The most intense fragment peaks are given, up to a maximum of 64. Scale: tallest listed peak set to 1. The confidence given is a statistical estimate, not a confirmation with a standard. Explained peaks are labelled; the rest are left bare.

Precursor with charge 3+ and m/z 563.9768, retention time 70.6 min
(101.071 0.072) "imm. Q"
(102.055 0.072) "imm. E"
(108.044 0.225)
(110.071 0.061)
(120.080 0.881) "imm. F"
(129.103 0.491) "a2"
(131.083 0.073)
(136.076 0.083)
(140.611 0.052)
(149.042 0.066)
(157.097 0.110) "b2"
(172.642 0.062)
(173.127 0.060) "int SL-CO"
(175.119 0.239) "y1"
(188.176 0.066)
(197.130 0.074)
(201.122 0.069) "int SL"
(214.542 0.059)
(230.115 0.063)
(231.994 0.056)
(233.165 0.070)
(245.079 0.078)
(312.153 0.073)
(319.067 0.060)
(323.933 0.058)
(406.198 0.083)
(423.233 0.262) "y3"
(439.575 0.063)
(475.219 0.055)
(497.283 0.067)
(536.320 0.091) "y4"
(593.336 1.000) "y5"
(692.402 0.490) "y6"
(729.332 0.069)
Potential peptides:
1. GVQGVSLDELVGIFTR 90%
Mods: none
Formula: C75H124N20O24
Protein: Protein TRIGALACTOSYLDIACYLGLYCEROL 2, chloroplastic (TGD2, Q9LTR2)
Order not fixed by the main ion series: G1-V2, Q3-L10, F14-T15

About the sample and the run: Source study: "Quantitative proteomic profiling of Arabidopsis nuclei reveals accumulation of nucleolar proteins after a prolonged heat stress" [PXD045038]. The sample analysed here came from Arabidopsis thaliana. Conditions of this sample: strain: Col-0; material: seedling nuclei; time: 15-day-old seedlings; medium: MS medium with 1% sucrose; extract: nuclear protein extract. The proteins underwent trypsin digestion. Instrument = Q Exactive Plus.